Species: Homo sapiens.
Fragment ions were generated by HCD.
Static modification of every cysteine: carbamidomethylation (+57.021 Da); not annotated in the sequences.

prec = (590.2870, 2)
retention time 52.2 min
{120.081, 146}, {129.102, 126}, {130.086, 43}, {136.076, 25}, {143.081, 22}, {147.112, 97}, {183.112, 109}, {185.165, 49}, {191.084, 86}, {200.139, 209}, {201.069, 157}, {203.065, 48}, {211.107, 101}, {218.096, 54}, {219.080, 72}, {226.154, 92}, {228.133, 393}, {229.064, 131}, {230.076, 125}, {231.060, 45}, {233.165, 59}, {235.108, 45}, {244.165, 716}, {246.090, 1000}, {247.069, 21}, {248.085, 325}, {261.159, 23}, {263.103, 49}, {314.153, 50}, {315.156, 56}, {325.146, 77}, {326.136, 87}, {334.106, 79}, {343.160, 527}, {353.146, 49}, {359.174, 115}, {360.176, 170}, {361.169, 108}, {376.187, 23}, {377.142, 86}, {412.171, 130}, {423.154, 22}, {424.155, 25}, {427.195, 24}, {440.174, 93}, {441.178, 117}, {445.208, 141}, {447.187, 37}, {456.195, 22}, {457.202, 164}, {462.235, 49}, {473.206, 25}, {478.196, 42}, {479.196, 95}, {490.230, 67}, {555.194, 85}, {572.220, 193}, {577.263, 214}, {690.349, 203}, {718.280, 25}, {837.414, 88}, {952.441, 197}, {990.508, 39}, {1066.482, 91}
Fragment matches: 147.112: y1 +K, 244.165: y2 +P, 577.263: y5 +SMD, 837.414: y7 +FI, 952.441: y8 +D, 1066.482: y9 +N, 228.133: b2 +LN, 343.160: b3 +D, 490.230: b4 +F, 690.349: b6 +IS, 129.102: y1-H2O, 130.086: y1-NH3, 226.154: y2-H2O, 211.107: b2-NH3, 325.146: b3-H2O, 326.136: b3-NH3, 473.206: b4-NH3, 200.139: a2, 462.235: a4, 191.084: int(SM-CO), 201.069: int(SM-H2O), 219.080: int(SM), 230.076: int(ND), 233.165: int(FI-CO), 235.108: int(DF-CO), 261.159: int(FI), 263.103: int(DF), 334.106: int(SMD), 376.187: int(DFI), 377.142: int(NDF), 447.187: int(ISMD), 120.081: F immonium
Top hit: LNDFISMDPK 99%
Modifications: none
Formula: C52H82N12O17S
Calculated mass: 1178.5642 Da
Precursor mass error: -4.0 ppm
Matched intensity: 55%
Protein match: Protein N-terminal glutamine amidohydrolase (NTAQ1, Q96HA8)
Protein positions: 175-184
Stretches of unproven order: M7-D8